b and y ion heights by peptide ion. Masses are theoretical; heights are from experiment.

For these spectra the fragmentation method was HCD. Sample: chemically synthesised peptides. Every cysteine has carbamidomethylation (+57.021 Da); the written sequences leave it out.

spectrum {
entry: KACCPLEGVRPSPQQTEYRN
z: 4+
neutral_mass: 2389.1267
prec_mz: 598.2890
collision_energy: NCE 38
         Mass    height (%)    annotation
       520.20           100            b4
       682.32            58            y5
       678.33            54         b12++
       452.23            48            y3
       581.27            32            y4
       810.37            27            y6
       133.06            23            y1
       790.89            18         b14++
       766.38            15         y13++
       730.34            14            b6
       830.91            14         y14++
       360.17            11            b3
       617.25             9            b5
       289.16             8            y2
       586.29             7         b10++
       430.19             6          b7++
       200.14             5            b2
       309.13             5          b5++
       726.86             3         b13++
       854.92             3         b15++
       938.43             3            y7
       260.60             2          b4++
       365.67             2          b6++
       570.28             2        b15+++
       916.40             2            b8
      1015.47             2            b9
      1219.57             2           y10
       458.70             1          b8++
}

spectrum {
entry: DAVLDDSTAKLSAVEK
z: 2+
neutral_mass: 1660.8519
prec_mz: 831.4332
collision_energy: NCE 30
         Mass    height (%)    annotation
       286.14           100            b3
       688.87            83         y13++
      1263.64            65           y12
       187.07            48            b2
      1376.73            48           y13
       738.40            43         y14++
      1148.62            30           y11
       276.16            26            y2
       632.33            26         y12++
      1033.59            26           y10
       533.29            22            y5
       147.11            17            y1
       574.81            17         y11++
       646.38            17            y6
       773.92            17         y15++
       774.47            17            y7
       845.51            17            y8
       946.56            17            y9
       399.22            13            b4
       375.22             9            y3
       446.26             9            y4
       517.30             9         y10++
      1129.57             9           b11
      1287.64             9           b13
      1386.71             9           b14
       514.25             4            b5
       629.28             4            b6
      1216.61             4           b12
}

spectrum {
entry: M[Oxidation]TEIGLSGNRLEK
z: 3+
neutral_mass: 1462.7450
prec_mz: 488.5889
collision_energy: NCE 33
         Mass    height (%)    annotation
       487.27           100          y9++
       543.82            53         y10++
       803.44            46            y7
       402.22            29          y7++
       608.34            25         y11++
       973.54            25            y9
       716.40            19            y6
       249.09            17            b2
       147.11            16            y1
       458.76            15          y8++
       658.86             8         y12++
       659.38             7            y5
       378.13             6            b3
       916.52             5            y8
       276.16             4            y2
       358.71             4          y6++
      1086.63             3           y10
       389.24             2            y3
       545.34             2            y4
       548.24             2            b5
}

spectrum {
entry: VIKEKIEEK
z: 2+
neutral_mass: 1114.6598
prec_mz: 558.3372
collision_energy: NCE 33
         Mass    height (%)    annotation
       147.11           100            y1
       903.51            69            y7
       452.26            48          y7++
       775.42            37            y6
       508.80            23          y8++
       276.16            14            y2
       646.38            13            y5
       213.16             9            b2
       518.28             9            y4
       840.52             7            b7
      1016.60             7            y8
       405.20             6            y3
       470.30             6            b4
}

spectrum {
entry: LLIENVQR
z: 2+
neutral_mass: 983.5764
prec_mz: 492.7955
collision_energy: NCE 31
         Mass    height (%)    annotation
       758.42           100            y6
       645.33            55            y5
       227.18            30            b2
       516.29            25            y4
       871.50            17            y7
       175.12             5            y1
       303.18             3            y2
       379.71             3          y6++
       402.25             3            y3
       436.25             3          y7++
       340.26             1            b3
}

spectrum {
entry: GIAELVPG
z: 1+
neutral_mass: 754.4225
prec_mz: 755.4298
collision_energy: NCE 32
         Mass    height (%)    annotation
       272.16           100            y3
       371.19            58            b4
       242.15            22            b3
       385.24            18            y4
       484.28            10            b5
       171.11             8            b2
       173.09             3            y2
}

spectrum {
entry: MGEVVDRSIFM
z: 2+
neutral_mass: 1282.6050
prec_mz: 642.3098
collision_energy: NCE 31
         Mass    height (%)    annotation
       867.44           100            y7
       297.13            99            y2
       318.11            93            b3
       987.49            86            b9
       768.37            47            y6
       966.51            47            y8
       150.06            44            y1
       189.07            43            b2
      1152.57            41           y10
       874.41            25            b8
      1134.56            23           b10
       417.18            22            b4
       653.34            14            y5
      1095.55            11            y9
       437.71             7          b8++
       787.38             6            b7
       494.25             3          b9++
       516.25             2            b5
       567.78             2         b10++
       394.19             1          b7++
}

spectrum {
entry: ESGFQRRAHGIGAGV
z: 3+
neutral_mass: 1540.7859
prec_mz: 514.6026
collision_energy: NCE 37
         Mass    height (%)    annotation
       648.83           100         b12++
       712.86            80         b14++
       175.11            74            y2
       118.09            65            y1
       563.78            42         b10++
       684.35            35         b13++
       620.32            12         b11++
       663.36             8         y13++
       706.88             8         y14++
       535.27             6          b9++
       246.14             3            y3
       431.22             3          b7++
       705.33             3            b6
}

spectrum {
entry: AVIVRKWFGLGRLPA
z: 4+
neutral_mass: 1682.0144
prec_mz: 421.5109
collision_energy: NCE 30
         Mass    height (%)    annotation
       504.98           100        y13+++
       513.31            79            y5
       683.42            76            y7
       700.42            53         y12++
       461.95            34        b12+++
       538.00            31        y14+++
       187.11            23            y2
       626.40            23            y6
       171.11            21            b2
       830.49            17            y8
       756.96            15         y13++
       650.89            13         y11++
       415.75            12          y8++
       342.21            11          y7++
       467.28             8        y12+++
       499.65             6        b13+++
       692.42             6         b12++
       456.29             5            y4
       500.81             3          b8++
       284.20             2            b3
       300.19             2            y3
       313.70             2          y6++
       529.32             2          b9++
       572.83             2         y10++
       667.46             2            b6
       748.96             2         b13++
      1016.57             2            y9
       427.27             1          b7++
}